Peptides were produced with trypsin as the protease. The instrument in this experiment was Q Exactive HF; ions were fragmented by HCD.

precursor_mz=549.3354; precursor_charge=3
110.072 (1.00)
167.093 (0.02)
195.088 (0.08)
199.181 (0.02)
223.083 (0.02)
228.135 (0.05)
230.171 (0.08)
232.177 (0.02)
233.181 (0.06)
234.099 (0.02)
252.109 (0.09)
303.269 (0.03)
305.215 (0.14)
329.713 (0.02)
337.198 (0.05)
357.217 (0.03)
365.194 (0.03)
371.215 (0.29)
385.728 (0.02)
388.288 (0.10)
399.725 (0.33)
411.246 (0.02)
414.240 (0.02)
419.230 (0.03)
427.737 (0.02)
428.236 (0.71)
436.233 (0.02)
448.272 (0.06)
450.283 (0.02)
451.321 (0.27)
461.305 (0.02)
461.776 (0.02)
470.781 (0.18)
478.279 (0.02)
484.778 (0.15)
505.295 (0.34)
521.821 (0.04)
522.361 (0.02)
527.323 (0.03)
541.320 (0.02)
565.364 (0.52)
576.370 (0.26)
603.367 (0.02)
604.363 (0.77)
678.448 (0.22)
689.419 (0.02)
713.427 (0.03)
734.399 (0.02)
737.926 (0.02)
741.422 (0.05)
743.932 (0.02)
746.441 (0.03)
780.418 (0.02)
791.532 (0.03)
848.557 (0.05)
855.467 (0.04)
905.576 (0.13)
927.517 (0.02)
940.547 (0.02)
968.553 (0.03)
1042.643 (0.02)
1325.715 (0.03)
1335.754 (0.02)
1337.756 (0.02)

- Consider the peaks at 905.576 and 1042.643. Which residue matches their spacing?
  The gap equals 137.067 and corresponds to histidine (H), which has a residue mass of 137.059.

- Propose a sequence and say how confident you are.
  [TMTpro]-E[Methyl]GVHGGLINK[TMTpro] - strong

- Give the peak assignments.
  451.321 y1, 565.364 y2, 678.448 y3, 791.532 y4, 848.557 y5, 905.576 y6, 1042.643 y7, 521.821 y7^2, 448.272 b1, 505.295 b2, 604.363 b3, 741.422 b4, 371.215 b4^2, 399.725 b5^2, 855.467 b6, 428.236 b6^2, 968.553 b7, 484.778 b7^2, 541.320 b8^2, 419.230 b6-H2O^2, 576.370 a3, 713.427 a4, 167.093 int. HG-CO, 195.088 int. HG, 228.135 int. IN, 252.109 int. HGG, 365.194 int. HGGL, 110.072 imm H, 305.215 whole tag

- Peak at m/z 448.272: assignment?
  That peak, m/z 448.272, is b1: the first residue (E), charge 1+.

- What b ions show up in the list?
  b1, b2, b3, b4, b5, b6, b7 and b8.